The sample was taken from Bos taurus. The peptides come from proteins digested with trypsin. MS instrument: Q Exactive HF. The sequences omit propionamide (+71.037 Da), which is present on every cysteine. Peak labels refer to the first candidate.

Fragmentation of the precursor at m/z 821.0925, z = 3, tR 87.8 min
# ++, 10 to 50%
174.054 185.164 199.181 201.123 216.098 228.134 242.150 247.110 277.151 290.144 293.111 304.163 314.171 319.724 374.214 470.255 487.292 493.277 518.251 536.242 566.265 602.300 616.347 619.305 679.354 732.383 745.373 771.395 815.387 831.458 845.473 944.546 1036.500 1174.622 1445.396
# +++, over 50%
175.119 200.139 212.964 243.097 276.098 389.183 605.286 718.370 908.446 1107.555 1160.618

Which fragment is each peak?
175.119 is y1 +R | 374.214 is y3 +AQ | 487.292 is y4 +I | 616.347 is y5 +E | 745.373 is y6 +E | 908.446 is y7 +Y | 1036.500 is y8 +Q | 1107.555 is y9 +A | 732.383 is y12++ +EVK | 228.134 is b2 +NL | 200.139 is a2 | 314.171 is int(EIA)

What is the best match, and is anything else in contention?
NLDLNSIIDEVKAQYEEIAQR 99%